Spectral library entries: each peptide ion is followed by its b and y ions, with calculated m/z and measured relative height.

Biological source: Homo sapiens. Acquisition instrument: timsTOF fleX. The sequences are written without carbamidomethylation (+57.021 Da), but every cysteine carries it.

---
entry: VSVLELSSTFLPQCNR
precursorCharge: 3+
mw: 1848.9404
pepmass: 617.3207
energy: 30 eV
mzs: [674.304, 787.388, 934.456, 1035.504, 1063.567]
intensities: [211, 930, 175, 1000, 351]
ion: ["y5", "y6", "y7", "y8", "b10"]

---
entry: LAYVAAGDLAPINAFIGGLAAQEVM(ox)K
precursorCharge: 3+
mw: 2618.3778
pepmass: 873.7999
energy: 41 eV
mzs: [789.421, 792.392, 837.948, 873.466, 874.467, 905.476, 945.504, 962.498, 987.522, 1016.033, 1019.519, 1132.603, 1155.641, 1279.672]
intensities: [174, 333, 293, 109, 65, 65, 433, 244, 214, 229, 1000, 244, 65, 219]
ion: ["y15^2+", "y7", "y16^2+", "y17^2+", "b9", "y8", "b10", "y9", "y19^2+", "y20^2+", "y10", "y11", "b12", "y12"]

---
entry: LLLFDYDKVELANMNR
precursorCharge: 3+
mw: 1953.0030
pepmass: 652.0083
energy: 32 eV
mzs: [807.883, 847.409, 864.425, 920.967, 946.477, 1074.572]
intensities: [942, 696, 768, 826, 391, 1000]
ion: ["y13^2+", "y7", "y14^2+", "y15^2+", "y8", "y9"]

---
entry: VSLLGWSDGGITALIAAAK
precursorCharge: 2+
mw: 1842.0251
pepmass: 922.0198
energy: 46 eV
mzs: [871.561, 915.457, 928.583, 972.479, 985.604, 1085.563, 1100.631, 1187.663]
intensities: [434, 181, 687, 494, 482, 518, 1000, 337]
ion: ["y9", "b9", "y10", "b10", "y11", "b11", "y12", "y13"]

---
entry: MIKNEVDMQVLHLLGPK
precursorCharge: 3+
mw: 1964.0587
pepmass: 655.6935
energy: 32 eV
mzs: [776.405, 860.974, 861.458, 876.567, 917.516, 961.448, 1004.625, 1089.507]
intensities: [683, 866, 1000, 585, 585, 732, 402, 134]
ion: ["b13^2+", "y15^2+", "b15^2+", "y8", "y16^2+", "b8", "y9", "b9"]

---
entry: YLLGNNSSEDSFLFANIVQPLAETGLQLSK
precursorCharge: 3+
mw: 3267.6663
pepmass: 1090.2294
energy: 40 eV
mzs: [841.478, 875.483, 915.012, 946.520, 971.554, 978.453, 1045.088, 1059.604, 1156.657, 1383.784]
intensities: [810, 139, 949, 697, 595, 684, 316, 139, 658, 1000]
ion: ["y16^2+", "y8", "y17^2+", "y9", "y18^2+", "b9", "y19^2+", "y10", "y11", "y13"]

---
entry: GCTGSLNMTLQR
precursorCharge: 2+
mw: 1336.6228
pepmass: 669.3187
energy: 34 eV
mzs: [762.393, 875.477, 962.509, 1019.530, 1035.460, 1120.578]
intensities: [325, 387, 513, 775, 400, 1000]
ion: ["y6", "y7", "y8", "y9", "b10", "y10"]

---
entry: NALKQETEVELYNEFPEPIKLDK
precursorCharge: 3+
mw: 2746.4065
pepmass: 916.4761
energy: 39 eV
mzs: [713.456, 914.458, 917.485, 939.551, 1013.526, 1032.530, 1086.619, 1142.569, 1161.081, 1255.653]
intensities: [106, 336, 1000, 269, 385, 490, 279, 750, 461, 433]
ion: ["y6", "b8", "y15^2+", "y8", "b9", "y17^2+", "y9", "b10", "y19^2+", "b11"]